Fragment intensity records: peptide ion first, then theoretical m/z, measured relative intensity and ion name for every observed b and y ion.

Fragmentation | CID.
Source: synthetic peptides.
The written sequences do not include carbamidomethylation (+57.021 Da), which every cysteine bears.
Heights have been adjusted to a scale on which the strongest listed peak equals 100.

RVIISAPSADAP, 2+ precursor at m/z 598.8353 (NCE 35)
187.108  2 (y2+)
256.177  1 (b2+)
302.135  1 (y3+)
320.711  1 (b6++)
369.237  7 (b7++)
369.261  7 (b3+)
373.172  1 (y4+)
448.272  1 (b9++)
460.204  2 (y5+)
482.345  19 (b4+)
505.785  21 (b10++)
541.304  100 (b11++)
557.257  29 (y6+)
569.377  7 (b5+)
628.294  4 (y7+)
640.414  39 (b6+)
715.326  7 (y8+)
737.467  2 (b7+)
824.499  3 (b8+)
828.410  4 (y9+)
895.536  5 (b9+)
941.494  1 (y10+)
1010.563  13 (b10+)
1040.562  1 (y11+)
1081.600  91 (b11+)

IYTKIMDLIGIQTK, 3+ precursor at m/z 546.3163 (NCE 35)
245.155  1 (y4++)
248.160  12 (y2+)
273.666  1 (y5++)
277.155  11 (b2+)
310.194  1 (b5++)
330.208  15 (y6++)
376.219  11 (y3+)
378.202  2 (b3+)
386.750  3 (y7++)
433.228  4 (b7++)
444.263  1 (y8++)
489.303  31 (y4+)
489.770  31 (b8++)
506.297  2 (b4+)
546.312  1 (b9++)
546.325  1 (y5+)
566.326  3 (y10++)
574.823  3 (b10++)
619.381  3 (b5+)
630.373  3 (y11++)
631.365  3 (b11++)
659.409  26 (y6+)
680.897  100 (y12++)
695.394  3 (b12++)
745.918  2 (b13++)
750.422  2 (b6+)
762.429  27 (y13++)
772.493  3 (y7+)
865.449  9 (b7+)
887.520  2 (y8+)
978.533  41 (b8+)
1018.560  1 (y9+)
1091.617  1 (b9+)
1131.644  1 (y10+)
1148.638  1 (b10+)
1259.739  1 (y11+)
1261.722  1 (b11+)
1360.787  1 (y12+)

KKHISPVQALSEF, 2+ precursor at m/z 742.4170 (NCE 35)
257.197  4 (b2+)
295.129  1 (y2+)
346.216  1 (b6++)
382.161  4 (y3+)
394.256  2 (b3+)
459.780  1 (b8++)
495.245  6 (y4+)
495.298  6 (b9++)
507.340  14 (b4+)
551.840  26 (b10++)
566.282  3 (y5+)
594.372  20 (b5+)
595.356  28 (b11++)
614.322  1 (y11++)
659.878  100 (b12++)
678.370  8 (y12++)
691.425  1 (b6+)
694.341  5 (y6+)
790.493  11 (b7+)
793.409  1 (y7+)
890.462  15 (y8+)
918.552  12 (b8+)
977.494  14 (y9+)
989.589  12 (b9+)
1090.578  2 (y10+)
1102.673  22 (b10+)
1189.705  6 (b11+)
1227.637  12 (y11+)
1318.748  1 (b12+)
1355.732  2 (y12+)

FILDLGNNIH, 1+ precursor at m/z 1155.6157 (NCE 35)
374.244  1 (b3+)
383.204  3 (y3+)
489.271  5 (b4+)
497.247  9 (y4+)
554.268  22 (y5+)
602.355  10 (b5+)
659.376  7 (b6+)
667.352  62 (y6+)
773.419  9 (b7+)
782.379  29 (y7+)
887.462  36 (b8+)
895.463  34 (y8+)
1000.546  100 (b9+)
1008.547  2 (y9+)

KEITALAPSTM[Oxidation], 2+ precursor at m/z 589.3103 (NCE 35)
166.053  1 (y1+)
258.145  1 (b2+)
267.101  3 (y2+)
272.160  1 (b5++)
354.133  1 (y3+)
364.221  1 (b7++)
371.229  3 (b3+)
412.747  1 (b8++)
451.186  95 (y4+)
456.263  1 (b9++)
472.277  3 (b4+)
506.787  1 (b10++)
522.223  68 (y5+)
543.314  8 (b5+)
635.307  7 (y6+)
656.398  69 (b6+)
706.344  3 (y7+)
727.435  100 (b7+)
807.392  4 (y8+)
824.488  2 (b8+)
911.520  3 (b9+)
920.476  1 (y9+)
1012.567  7 (b10+)
1049.518  1 (y10+)

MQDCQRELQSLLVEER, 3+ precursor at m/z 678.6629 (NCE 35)
217.106  1 (y3++)
260.106  5 (b2+)
266.640  1 (y4++)
304.162  6 (y2+)
323.182  1 (y5++)
375.133  3 (b3+)
379.724  1 (y6++)
410.165  3 (b6++)
423.240  1 (y7++)
433.204  21 (y3+)
474.687  4 (b7++)
487.269  3 (y8++)
531.229  18 (b8++)
532.273  71 (y4+)
535.164  2 (b4+)
543.811  3 (y9++)
595.258  42 (b9++)
638.774  21 (b10++)
645.357  92 (y5+)
663.223  4 (b5+)
686.383  30 (y11++)
695.316  52 (b11++)
750.412  7 (y12++)
751.858  55 (b12++)
758.441  17 (y6+)
801.392  20 (b13++)
819.324  4 (b6+)
830.428  13 (y13++)
845.473  38 (y7+)
865.914  9 (b14++)
887.941  100 (y14++)
930.435  8 (b15++)
948.366  6 (b7+)
951.971  4 (y15++)
973.531  18 (y8+)
1061.450  9 (b8+)
1086.615  2 (y9+)
1189.509  2 (b9+)
1215.658  1 (y10+)
1276.541  1 (b10+)
1389.625  1 (b11+)

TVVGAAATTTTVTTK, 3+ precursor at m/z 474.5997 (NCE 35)
147.113  1 (y1+)
175.108  3 (y3++)
201.123  55 (b2+)
248.160  1 (y2+)
275.166  1 (y5++)
300.192  7 (b3+)
325.690  4 (y6++)
349.208  3 (y3+)
357.213  1 (b4+)
376.213  6 (y7++)
426.737  6 (y8++)
428.250  13 (b5+)
448.277  11 (y4+)
497.774  1 (y10++)
499.287  3 (b6+)
533.293  1 (y11++)
549.324  8 (y5+)
561.804  7 (y12++)
570.325  6 (b7+)
611.338  100 (y13++)
650.372  14 (y6+)
671.372  3 (b8+)
751.420  8 (y7+)
772.420  1 (b9+)
852.467  3 (y8+)
873.468  1 (b10+)
923.504  1 (y9+)
974.515  1 (b11+)
994.542  1 (y10+)
1073.584  1 (b12+)